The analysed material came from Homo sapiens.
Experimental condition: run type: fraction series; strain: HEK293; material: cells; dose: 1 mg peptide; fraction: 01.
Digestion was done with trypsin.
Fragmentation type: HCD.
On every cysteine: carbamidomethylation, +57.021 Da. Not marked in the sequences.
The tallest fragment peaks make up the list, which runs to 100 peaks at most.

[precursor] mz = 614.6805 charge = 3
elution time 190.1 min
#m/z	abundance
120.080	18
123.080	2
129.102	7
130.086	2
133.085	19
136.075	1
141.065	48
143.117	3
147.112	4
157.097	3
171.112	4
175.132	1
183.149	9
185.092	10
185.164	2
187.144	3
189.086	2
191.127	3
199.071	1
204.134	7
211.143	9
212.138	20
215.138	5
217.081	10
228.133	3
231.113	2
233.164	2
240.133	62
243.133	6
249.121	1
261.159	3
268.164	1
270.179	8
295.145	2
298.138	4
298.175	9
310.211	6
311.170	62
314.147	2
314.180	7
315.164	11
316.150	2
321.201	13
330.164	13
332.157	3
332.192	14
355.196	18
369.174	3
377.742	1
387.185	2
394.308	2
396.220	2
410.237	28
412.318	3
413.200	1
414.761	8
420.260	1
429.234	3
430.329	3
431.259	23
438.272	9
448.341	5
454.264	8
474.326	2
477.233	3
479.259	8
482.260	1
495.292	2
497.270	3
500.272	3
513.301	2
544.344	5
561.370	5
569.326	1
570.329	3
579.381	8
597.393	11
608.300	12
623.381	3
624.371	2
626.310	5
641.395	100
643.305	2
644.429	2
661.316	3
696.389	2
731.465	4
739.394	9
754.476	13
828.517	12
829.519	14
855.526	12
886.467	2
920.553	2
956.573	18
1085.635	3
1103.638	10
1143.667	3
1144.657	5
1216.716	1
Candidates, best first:
* [Carbamyl]-PVAVSELFTTLPIVQGK - firm, 99%
Elemental formula: C85H140N20O25; Bond coverage: 16 of 16; Protein: Ribonuclease P protein subunit p30 (RPP30, P78346); Organism: Homo sapiens; Residues the ladder does not order: none
Peak identities: 147.112 is y1 | 204.134 is y2 | 332.192 is y3 | 431.259 is y4 | 544.344 is y5 | 641.395 is y6 | 321.201 is y6^2+ | 754.476 is y7 | 377.742 is y7^2+ | 855.526 is y8 | 956.573 is y9 | 1103.638 is y10 | 1216.716 is y11 | 141.065 is b1 | 240.133 is b2 | 311.170 is b3 | 410.237 is b4 | 497.270 is b5 | 626.310 is b6 | 739.394 is b7 | 886.467 is b8 | 129.102 is y1-18 | 130.086 is y1-17 | 314.180 is y3-18 | 315.164 is y3-17 | 624.371 is y6-17 | 1085.635 is y10-18 | 479.259 is b5-18 | 608.300 is b6-18 | 212.138 is a2 | 143.117 is int. VA-28 | 171.112 is int. VA | 183.149 is int. LP-28 | 187.144 is int. TL-28 | 189.086 is int. SE-28 | 199.071 is int. SE-18 | 211.143 is int. LP | 215.138 is int. TL | 217.081 is int. SE | 228.133 is int. VQ | 231.113 is int. FT-18 | 233.164 is int. LF-28 | 243.133 is int. EL | 249.121 is int. FT | 261.159 is int. LF | 270.179 is int. VAV | 298.138 is int. VSE-18 | 310.211 is int. PIV | 316.150 is int. VSE | 330.164 is int. SEL | 387.185 is int. AVSE | 429.234 is int. VSEL | 438.272 is int. PIVQ | 477.233 is int. SELF | 495.292 is int. PIVQG | 120.080 is imm(F)